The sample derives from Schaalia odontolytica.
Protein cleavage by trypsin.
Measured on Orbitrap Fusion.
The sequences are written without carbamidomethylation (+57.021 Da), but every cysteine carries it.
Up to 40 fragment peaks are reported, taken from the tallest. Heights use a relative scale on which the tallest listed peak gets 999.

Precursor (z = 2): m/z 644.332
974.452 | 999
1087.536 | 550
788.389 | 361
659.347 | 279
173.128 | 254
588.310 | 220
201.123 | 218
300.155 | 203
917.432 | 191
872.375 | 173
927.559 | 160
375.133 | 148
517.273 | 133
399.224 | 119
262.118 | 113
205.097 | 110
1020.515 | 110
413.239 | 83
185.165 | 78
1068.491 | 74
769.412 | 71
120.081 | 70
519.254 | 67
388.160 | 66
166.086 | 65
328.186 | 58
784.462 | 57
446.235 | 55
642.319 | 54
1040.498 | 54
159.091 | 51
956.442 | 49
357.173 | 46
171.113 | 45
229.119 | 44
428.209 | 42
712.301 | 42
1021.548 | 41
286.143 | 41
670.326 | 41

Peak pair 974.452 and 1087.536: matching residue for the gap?
They sit 113.084 apart, and that matches leucine or isoleucine (L/I) (residue mass 113.084).

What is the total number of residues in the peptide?
A total of 13 residues.

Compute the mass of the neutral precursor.
The neutral mass is 1286.649 Da, from (m/z − 1.00728) × 2.

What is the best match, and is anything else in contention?
1) SILGEEAAAEAAR	near certain, 99%

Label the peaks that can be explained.
m/z 974.452: y10
m/z 1087.536: y11
m/z 788.389: y8
m/z 659.347: y7
m/z 173.128: a2
m/z 588.310: y6
m/z 201.123: b2
m/z 300.155: int(LGE)
m/z 917.432: y9
m/z 517.273: y5
m/z 413.239: int(ILGE)
m/z 446.235: y4
m/z 642.319: y7-17
m/z 956.442: y10-18
m/z 171.113: int(LG)
m/z 286.143: y6-17^2

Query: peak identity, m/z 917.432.
It is y9 at m/z 917.432: the last 9 residues (EEAAAEAAR), charge 1+.

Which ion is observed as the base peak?
At m/z 974.452: y10, corresponding to the last 10 residues (GEEAAAEAAR), charge 1+.

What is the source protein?
Hydrolase (FOC40_04340, A0A857A5Y2), residues 16 to 28 (not unique: other genes encoding it, 1).

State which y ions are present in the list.
y4, y5, y6, y7, y8, y9, y10 and y11.